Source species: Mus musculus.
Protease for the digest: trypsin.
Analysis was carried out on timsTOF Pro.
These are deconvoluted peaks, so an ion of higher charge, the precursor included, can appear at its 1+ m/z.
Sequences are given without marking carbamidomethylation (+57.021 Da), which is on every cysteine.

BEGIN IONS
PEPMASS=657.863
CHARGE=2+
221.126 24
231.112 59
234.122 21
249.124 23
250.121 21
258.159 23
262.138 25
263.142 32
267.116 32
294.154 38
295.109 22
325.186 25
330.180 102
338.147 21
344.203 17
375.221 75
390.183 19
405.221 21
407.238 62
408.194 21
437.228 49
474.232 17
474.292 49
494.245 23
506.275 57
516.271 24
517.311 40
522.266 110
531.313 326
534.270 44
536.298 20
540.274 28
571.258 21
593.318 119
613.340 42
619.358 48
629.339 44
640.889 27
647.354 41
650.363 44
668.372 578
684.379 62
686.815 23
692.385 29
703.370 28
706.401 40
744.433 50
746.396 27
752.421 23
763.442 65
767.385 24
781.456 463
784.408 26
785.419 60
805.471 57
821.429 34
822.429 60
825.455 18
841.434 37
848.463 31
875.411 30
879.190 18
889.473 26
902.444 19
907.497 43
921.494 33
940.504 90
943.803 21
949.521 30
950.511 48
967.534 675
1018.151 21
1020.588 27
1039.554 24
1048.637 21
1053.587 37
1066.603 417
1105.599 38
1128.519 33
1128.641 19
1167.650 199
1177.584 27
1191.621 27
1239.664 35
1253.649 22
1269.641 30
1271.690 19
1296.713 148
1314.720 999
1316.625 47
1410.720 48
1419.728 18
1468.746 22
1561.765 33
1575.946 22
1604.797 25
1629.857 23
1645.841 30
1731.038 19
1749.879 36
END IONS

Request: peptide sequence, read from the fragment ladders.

The neutral mass calculated from the precursor m/z 657.863 and charge 2+ is 1313.711 Da.

Starting from water plus a proton (19.018), the y series reads from the C-terminus:
y2 262.138: +243.120 = a gap consistent with D + K, or G + W, or R + S
y3 375.221: +113.083 = L/I
y4 474.292: +99.071 = V
y5 531.313: +57.021 = G
y6 668.372: +137.059 = H
y7 781.456: +113.084 = L/I
y8 967.534: +186.078 = W
y9 1066.603: +99.069 = V
y10 1167.650: +101.047 = T
What is left from the last y ion to MH+: 147.07 = F

b ladder, read from the N-terminal end, beginning with a proton (1.007):
b2 249.124: +248.117 = a gap consistent with F + T
b4 534.270: +285.146 = a gap consistent with E + R, or V + W
b5 647.354: +113.084 = L/I
b6 784.408: +137.054 = H
b7 841.434: +57.026 = G
b8 940.504: +99.070 = V
b9 1053.587: +113.083 = L/I
The last b ion falls 243.12 short of MH+ minus water, which corresponds to a gap consistent with D + K, or R + S

From these steps alone: FTVWLHGVL[243.120]. Each L may be isoleucine.

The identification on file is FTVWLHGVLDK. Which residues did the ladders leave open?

243.120 Da is DK, whose residues add up to 243.122.
Peptide mass: 1313.713 Da (calculated).

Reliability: almost certain
Interpreted peaks:
mz,ion
221.126,a2
231.112,b2-H2O
249.124,b2
262.138,y2
294.154,internal HGV
330.180,b3-H2O
375.221,y3
407.238,internal LHGV
437.228,internal WLH
474.292,y4
506.275,a4
531.313,y5
534.270,b4
536.298,internal VWLH
619.358,a5
629.339,b5-H2O
647.354,b5
650.363,y6-H2O
668.372,y6
763.442,y7-H2O
781.456,y7
784.408,b6
841.434,b7
940.504,b8
949.521,y8-H2O
950.511,y8-NH3
967.534,y8
1053.587,b9
1066.603,y9
1167.650,y10
1314.720,parent